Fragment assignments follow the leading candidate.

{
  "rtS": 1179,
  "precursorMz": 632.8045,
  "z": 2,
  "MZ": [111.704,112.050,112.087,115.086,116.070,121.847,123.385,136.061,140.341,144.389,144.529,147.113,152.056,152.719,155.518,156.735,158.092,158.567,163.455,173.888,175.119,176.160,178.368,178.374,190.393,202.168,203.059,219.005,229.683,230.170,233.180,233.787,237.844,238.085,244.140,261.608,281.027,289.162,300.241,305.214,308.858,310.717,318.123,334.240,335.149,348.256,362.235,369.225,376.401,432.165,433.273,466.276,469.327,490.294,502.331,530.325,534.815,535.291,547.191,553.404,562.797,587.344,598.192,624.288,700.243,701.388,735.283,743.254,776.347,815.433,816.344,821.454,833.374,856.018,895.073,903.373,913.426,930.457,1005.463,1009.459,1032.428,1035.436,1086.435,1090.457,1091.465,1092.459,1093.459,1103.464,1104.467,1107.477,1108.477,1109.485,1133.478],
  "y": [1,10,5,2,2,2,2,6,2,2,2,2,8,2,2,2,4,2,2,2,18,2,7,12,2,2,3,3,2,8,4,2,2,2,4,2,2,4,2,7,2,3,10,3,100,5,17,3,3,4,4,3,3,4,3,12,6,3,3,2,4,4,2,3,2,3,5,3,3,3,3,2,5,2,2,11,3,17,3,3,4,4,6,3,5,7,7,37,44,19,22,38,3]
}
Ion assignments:
335.15: y2
175.12: y1
362.24: b1
930.46: b7
530.33: b3
903.37: y8
318.12: y2-NH3
305.21: tag ion
112.09: R-NH3 immonium
735.28: y6
158.09: y1-NH3
587.34: b4
432.17: y3-H2O
624.29: precursor-NH3++
701.39: b5
815.43: b6
502.33: a3
913.43: b7-NH3
334.24: a1
547.19: y4-NH3
Suggested sequence: [+304.2071]-GPAGNNDC[+57.0215]R (confidence 0.99)
Molecular formula: C43[13C]7H82N16[15N]2O18S
Calculated mass: 1263.5951 Da
Precursor error: -0.5 ppm
Explained intensity: 37%
Backbone bonds with an ion: 7 of 8
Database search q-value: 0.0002
Protein: Serine/arginine-rich splicing factor 1 (Srsf1, Q6PDM2)

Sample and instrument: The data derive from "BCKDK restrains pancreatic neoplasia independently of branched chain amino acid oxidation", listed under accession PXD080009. The sample originates from Mus musculus. Recorded for this sample: material: pancreas tissue; extract: phosphopeptide enrichment (Fe-NTA). Proteolytic enzyme: trypsin. Peptides were fragmented with HCD and the spectra were recorded on Orbitrap Fusion Lumos.